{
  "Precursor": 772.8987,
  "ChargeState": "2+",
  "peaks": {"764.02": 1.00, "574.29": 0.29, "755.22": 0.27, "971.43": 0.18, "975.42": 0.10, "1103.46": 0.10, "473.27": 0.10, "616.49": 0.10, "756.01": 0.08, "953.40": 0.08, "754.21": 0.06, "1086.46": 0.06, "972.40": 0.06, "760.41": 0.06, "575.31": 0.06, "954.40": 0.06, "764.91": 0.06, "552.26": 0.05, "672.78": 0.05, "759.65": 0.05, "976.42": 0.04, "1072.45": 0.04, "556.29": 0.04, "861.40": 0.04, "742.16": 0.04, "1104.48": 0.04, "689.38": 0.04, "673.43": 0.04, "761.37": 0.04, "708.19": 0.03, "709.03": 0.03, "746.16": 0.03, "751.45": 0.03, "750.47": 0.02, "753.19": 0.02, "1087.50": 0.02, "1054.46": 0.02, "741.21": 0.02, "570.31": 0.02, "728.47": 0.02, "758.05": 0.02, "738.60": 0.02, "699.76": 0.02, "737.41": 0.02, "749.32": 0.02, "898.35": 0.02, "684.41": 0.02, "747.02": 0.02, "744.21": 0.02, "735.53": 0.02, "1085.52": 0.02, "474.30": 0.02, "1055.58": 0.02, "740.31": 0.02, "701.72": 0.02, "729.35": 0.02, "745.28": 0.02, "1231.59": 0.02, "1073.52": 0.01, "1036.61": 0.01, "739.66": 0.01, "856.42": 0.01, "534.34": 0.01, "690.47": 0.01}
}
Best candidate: EALKQNTADTPQTK [near certain]
Mods: none | Calculated monoisotopic mass: 1543.7842 Da | Precursor mass error: -0.9 ppm | Share of listed intensity explained: 68% | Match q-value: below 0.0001 | From protein: Mitochondria-eating protein (CGI_10021277, K1S0J9) | Taxon: Magallana gigas | Measured neutral mass: 1543.783 Da
Ion assignments:
ion	m/z
y4	473.27
y4 M+1	474.30
y5-H2O	556.29
b5	570.31
y5	574.29
y5 M+1	575.31
y11(2+)	616.49
y12(2+)	672.78
y6	689.38
y6 M+1	690.47
y7	760.41
y7 M+1	761.37
precursor-H2O(2+)	764.02
b8	856.42
y8	861.40
b9-H2O	953.40
b9	971.43
b9 M+1	972.40
y9	975.42
y9 M+1	976.42
b10-H2O	1054.46
b10-H2O M+1	1055.58
b10	1072.45
b10 M+1	1073.52
y10-NH3	1086.46
y10-NH3 M+1	1087.50
y10	1103.46
y10 M+1	1104.48

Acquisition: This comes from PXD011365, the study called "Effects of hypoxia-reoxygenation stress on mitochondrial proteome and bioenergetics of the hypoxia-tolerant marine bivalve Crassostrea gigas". The sample was prepared from Magallana gigas. Conditions of this sample: material: gill mitochondria; extract: phosphoprotein-enriched mitochondrial proteins. Proteins were cut into peptides with trypsin. The fragment scans are low resolution (about ±0.5 m/z).